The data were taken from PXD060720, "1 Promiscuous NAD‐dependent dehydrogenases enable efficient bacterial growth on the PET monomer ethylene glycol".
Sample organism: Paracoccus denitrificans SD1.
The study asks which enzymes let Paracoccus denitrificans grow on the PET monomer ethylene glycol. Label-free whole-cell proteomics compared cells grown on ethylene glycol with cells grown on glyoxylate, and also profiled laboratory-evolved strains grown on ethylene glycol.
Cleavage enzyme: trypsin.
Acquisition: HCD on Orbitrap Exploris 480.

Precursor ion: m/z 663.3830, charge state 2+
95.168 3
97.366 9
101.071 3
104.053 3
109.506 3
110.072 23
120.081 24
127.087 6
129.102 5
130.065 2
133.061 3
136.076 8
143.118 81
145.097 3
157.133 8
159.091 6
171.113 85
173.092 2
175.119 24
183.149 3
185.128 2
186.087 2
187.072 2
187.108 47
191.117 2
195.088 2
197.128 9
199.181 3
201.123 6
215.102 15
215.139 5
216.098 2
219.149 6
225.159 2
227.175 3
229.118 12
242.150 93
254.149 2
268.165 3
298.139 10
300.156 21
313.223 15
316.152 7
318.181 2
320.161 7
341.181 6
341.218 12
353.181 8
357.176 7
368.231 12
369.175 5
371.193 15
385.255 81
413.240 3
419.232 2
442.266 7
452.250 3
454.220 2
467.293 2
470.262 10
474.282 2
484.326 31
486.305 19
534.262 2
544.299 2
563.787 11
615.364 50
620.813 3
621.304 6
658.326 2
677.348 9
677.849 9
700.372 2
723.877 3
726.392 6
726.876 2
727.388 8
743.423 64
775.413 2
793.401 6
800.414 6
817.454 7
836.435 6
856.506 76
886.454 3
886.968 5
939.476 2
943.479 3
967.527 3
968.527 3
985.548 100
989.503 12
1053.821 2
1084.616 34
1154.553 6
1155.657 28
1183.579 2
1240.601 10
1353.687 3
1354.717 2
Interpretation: GIAVELQMVPLR, very high, 99%
PTMs: none; Intensity explained: 69%; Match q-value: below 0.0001; From protein: NADPH-dependent FMN reductase (Pden_0330, A1AYV0); Protein's organism: Paracoccus denitrificans
Fragment ions: y8 at 985.548, b3 at 242.150, b2 at 171.113, y3 at 385.255, a2 at 143.118, y7 at 856.506, y6 at 743.423, y5 at 615.364, y9 at 1084.616, y4 at 484.326, y10 at 1155.657, y1 at 175.119, int AVE at 300.156, int ELQ at 371.193, a4 at 313.223, y3-NH3 at 368.231, int VE at 229.118, b4 at 341.218, b5 at 470.262, int VP at 197.128, int ELQ-H2O at 353.181, int IA-CO at 157.133, a5 at 442.266, int VE-CO at 201.123, y6-NH3 at 726.392, imm. M at 104.053, b5-H2O at 452.250, int IAVE at 413.240, imm. Q at 101.071, y8-NH3 at 968.527, int IA at 185.128, y4-NH3 at 467.293